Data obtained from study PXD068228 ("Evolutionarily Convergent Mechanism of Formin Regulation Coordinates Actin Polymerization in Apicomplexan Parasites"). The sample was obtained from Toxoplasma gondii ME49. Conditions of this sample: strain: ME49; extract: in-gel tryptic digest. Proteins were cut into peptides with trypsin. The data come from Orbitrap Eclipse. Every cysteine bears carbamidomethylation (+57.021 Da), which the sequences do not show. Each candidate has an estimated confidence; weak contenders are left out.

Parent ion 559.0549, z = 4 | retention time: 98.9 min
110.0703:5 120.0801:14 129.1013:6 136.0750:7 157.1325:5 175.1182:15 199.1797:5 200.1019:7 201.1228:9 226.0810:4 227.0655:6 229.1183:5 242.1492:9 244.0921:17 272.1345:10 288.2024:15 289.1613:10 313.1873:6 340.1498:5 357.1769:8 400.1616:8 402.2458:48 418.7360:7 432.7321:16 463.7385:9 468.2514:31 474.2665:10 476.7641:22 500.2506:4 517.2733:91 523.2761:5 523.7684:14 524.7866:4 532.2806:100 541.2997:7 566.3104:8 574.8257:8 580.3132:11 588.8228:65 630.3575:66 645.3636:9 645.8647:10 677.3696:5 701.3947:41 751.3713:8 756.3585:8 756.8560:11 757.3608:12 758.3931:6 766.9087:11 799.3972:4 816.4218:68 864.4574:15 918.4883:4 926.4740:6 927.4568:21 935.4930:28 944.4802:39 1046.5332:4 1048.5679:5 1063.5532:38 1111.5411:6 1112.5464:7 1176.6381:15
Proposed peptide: KLHDQELAQLLQDALDINR
ID confidence: very strong, 99%
Error: +1.9 ppm | Intensity explained: 82% | Bonds covered: 13 of 18 | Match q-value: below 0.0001 | Organism: Toxoplasma gondii | Neutral mass: 2232.190 Da | Residues whose order the peaks leave open: K1-E6
Peak labels:
110.0703 5 imm H
120.0801 14 ?
129.1013 6 ?
136.0750 7 ?
157.1325 5 ?
175.1182 15 y1
199.1797 5 ?
200.1019 7 int. AQ
201.1228 9 int. LD-CO
226.0810 4 ?
227.0655 6 ?
229.1183 5 int. LD
242.1492 9 int. QL
244.0921 17 int. DQ
272.1345 10 y2-NH3
288.2024 15 ?
289.1613 10 y2
313.1873 6 int. LAQ
340.1498 5 ?
357.1769 8 int. LQD
400.1616 8 ?
402.2458 48 y3
418.7360 7 ?
432.7321 16 b7(2+)
463.7385 9 y8-H2O(2+)
468.2514 31 b8(2+)
474.2665 10 ?
476.7641 22 ?
500.2506 4 y4-NH3
517.2733 91 y4
523.2761 5 b9-H2O(2+)
523.7684 14 b9-NH3(2+)
524.7866 4 ?
532.2806 100 b9(2+)
541.2997 7 ?
566.3104 8 ?
574.8257 8 ?
580.3132 11 b10-NH3(2+)
588.8228 65 b10(2+)
630.3575 66 y5
645.3636 9 b11(2+)
645.8647 10 b11(2+)+i
677.3696 5 ?
701.3947 41 y6
751.3713 8 b6
756.3585 8 ?
756.8560 11 ?
757.3608 12 ?
758.3931 6 b13-NH3(2+)
766.9087 11 b13(2+)
799.3972 4 y7-NH3
816.4218 68 y7
864.4574 15 b7
918.4883 4 ?
926.4740 6 y8-H2O
927.4568 21 y8-NH3
935.4930 28 b8
944.4802 39 y8
1046.5332 4 b9-NH3
1048.5679 5 ?
1063.5532 38 b9
1111.5411 6 ?
1112.5464 7 ?
1176.6381 15 b10